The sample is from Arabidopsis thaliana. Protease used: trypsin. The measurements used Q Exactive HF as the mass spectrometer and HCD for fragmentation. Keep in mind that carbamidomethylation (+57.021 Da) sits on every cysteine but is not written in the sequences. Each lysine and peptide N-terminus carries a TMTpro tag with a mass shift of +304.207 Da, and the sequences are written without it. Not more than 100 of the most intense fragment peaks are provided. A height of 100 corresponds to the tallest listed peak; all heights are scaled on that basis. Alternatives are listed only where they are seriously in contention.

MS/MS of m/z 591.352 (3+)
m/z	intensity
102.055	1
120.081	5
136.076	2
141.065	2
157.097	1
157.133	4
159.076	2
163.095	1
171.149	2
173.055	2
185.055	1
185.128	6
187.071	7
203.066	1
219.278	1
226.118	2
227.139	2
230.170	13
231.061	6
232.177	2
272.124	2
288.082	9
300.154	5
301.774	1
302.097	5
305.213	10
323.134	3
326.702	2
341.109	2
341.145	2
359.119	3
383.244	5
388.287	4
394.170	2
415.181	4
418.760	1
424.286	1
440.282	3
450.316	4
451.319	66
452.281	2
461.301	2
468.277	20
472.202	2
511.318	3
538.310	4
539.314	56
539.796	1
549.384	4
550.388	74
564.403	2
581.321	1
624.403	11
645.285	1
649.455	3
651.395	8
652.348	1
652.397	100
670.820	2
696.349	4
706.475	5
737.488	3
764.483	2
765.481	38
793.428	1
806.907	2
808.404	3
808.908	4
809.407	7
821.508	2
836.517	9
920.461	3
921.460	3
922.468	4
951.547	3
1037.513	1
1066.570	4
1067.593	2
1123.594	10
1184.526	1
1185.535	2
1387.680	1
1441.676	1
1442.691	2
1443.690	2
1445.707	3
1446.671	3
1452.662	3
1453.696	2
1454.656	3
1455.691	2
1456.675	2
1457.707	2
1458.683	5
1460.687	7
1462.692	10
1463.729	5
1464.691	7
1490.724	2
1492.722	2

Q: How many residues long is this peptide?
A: 11 residues in total.

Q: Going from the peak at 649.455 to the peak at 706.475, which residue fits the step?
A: Between the peaks lies a gap of 57.020, matching glycine (G), for which the residue mass is 57.021.

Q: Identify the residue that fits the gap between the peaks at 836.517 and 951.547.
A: Here the gap is 115.030, a match for aspartate (D) with its residue mass of 115.027.

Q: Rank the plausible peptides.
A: YAILADDGVVK
Conf.: very high, 99%
Other candidates: none in contention

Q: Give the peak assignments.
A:
  136.076 imm. Y
  157.097 internal GV
  157.133 internal AI-CO
  159.076 internal AD-CO
  173.055 internal DG
  185.128 internal AI
  187.071 internal AD
  203.066 internal DD-CO
  231.061 internal DD
  272.124 internal DGV
  288.082 internal DDG
  300.154 internal LAD
  302.097 internal ADD
  305.213 whole tag
  359.119 internal ADDG
  415.181 internal LADD
  440.282 a1
  451.319 y1
  468.277 b1
  511.318 a2
  539.314 b2
  550.388 y2
  624.403 a3
  649.455 y3
  652.397 b3
  706.475 y4
  737.488 a4
  765.481 b4
  821.508 y5
  836.517 b5
  951.547 b6
  1066.570 b7
  1123.594 b8

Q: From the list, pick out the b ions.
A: b1, b2, b3, b4, b5, b6, b7 and b8.

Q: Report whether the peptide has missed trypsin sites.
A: No.

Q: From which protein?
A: Peroxiredoxin-2E, chloroplastic (PRXIIE, Q949U7), residues 202 to 212.

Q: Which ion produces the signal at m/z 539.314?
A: The ion b2 accounts for m/z 539.314: the first 2 residues (YA), charge 1+.